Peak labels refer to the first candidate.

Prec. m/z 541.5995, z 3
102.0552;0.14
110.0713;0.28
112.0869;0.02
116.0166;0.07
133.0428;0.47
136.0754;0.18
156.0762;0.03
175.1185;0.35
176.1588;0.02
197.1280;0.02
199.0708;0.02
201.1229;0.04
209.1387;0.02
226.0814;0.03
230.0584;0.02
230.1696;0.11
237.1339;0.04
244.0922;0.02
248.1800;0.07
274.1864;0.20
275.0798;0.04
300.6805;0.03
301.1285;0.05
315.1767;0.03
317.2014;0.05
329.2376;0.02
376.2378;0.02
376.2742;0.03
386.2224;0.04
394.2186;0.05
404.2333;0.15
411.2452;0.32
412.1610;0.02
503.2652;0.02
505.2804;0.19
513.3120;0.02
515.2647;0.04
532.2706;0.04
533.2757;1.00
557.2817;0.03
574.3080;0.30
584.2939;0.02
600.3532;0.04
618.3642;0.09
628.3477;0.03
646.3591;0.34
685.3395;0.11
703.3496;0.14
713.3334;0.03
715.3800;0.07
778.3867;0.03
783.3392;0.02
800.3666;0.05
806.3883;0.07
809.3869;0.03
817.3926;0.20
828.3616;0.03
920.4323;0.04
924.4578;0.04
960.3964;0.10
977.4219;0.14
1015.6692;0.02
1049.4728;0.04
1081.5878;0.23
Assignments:
immonium E 102.0552
immonium H 110.0713
immonium R-NH3 112.0869
immonium C(cam) 133.0428
immonium Y 136.0754
y1 175.1185
internal HV-CO 209.1387
internal NE-H2O 226.0814
tag ion 230.1696
internal HV 237.1339
internal NE 244.0922
y2 274.1864
internal C(+57.02)N 275.0798
internal YH 301.1285
b1 317.2014
a2 376.2378
b2-H2O 386.2224
y3-NH3 394.2186
b2 404.2333
y3 411.2452
a3 505.2804
b3-H2O 515.2647
b3 533.2757
y4-NH3 557.2817
y4 574.3080
a4 618.3642
b4-H2O 628.3477
b4 646.3591
y5-H2O 685.3395
y5 703.3496
y6-NH3 800.3666
b5 806.3883
y6 817.3926
b6 920.4323
y7-NH3 960.3964
y7 977.4219
b7 1049.4728
Rank 1: (+229.16)-SSEIC(+57.02)NEYHVR
ID confidence: almost certain, 99%
PTMs: a TMT 6/10/11-plex tag on the N-terminus and carbamidomethylation on C5; Intensity explained: 83%; Bonds covered: 10 of 10; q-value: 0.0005; Source protein: DnaJ homolog subfamily C member 10 (NEMVEDRAFT_v1g163820, A7RXE0); Organism: Nematostella vectensis; Observed mass: 1621.777 Da; Order not shown by the fragments: none

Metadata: Organism(s): Nematostella vectensis. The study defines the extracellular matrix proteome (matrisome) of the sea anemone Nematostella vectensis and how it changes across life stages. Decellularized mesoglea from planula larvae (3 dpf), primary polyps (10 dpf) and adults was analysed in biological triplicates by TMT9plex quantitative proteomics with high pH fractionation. Recorded for this sample: material: decellularized mesoglea (extracellular matrix). Protease: trypsin. Instrument | Q Exactive.